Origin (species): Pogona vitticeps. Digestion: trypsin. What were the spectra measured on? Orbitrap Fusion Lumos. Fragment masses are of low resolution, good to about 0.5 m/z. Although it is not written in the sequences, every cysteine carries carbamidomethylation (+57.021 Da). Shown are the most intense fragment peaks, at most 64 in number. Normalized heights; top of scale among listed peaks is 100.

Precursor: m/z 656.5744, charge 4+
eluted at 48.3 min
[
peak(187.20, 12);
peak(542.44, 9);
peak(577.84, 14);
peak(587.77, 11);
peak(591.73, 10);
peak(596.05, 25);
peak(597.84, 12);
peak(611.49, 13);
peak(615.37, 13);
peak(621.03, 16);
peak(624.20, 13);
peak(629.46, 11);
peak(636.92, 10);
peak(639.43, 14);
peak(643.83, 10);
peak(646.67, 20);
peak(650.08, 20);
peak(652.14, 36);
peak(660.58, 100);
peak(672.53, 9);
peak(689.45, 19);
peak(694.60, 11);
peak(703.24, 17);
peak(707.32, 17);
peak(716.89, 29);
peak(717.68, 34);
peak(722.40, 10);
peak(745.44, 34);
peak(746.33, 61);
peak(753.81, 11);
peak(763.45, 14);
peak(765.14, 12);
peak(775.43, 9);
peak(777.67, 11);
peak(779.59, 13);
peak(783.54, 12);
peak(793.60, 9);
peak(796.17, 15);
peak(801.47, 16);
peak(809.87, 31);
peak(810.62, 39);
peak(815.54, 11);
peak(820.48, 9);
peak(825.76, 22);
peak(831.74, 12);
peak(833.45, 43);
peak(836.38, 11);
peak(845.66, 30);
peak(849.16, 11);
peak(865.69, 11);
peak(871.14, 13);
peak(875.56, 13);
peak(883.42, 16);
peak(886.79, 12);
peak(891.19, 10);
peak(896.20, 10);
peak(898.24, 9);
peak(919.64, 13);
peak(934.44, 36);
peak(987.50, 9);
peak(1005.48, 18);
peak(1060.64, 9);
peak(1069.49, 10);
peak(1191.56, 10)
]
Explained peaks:
- 689.45: y6
- 746.33: y7
- 833.45: y8
- 934.44: y9
- 1005.48: y10
- 1191.56: y12
- 717.68: y14²⁺
- 810.62: y16²⁺
- 875.56: b9
- 596.05: b12²⁺
- 660.58: b13²⁺
- 716.89: b14²⁺
- 745.44: b15²⁺
- 809.87: b16²⁺
- 845.66: b17²⁺
- 896.20: b18²⁺
- 1060.64: b22²⁺
- 836.38: b17-H2O²⁺
- 652.14: precursor-H2O⁴⁺
Proposed peptides: {"HITKLGPGAEGEEIGEATSGGQNGKW": 0.99}
Elemental formula: C112H175N33O40
Theoretical neutral mass: 2622.2674 Da
Share of listed intensity explained: 51%
Backbone bonds with an ion: 12 of 25
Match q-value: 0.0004
Protein match: Calcium/calmodulin-dependent protein kinase type 1B (PNCK, A0A6J0TRE1)
Organism: Pogona vitticeps
Precursor neutral mass: 2622.268 Da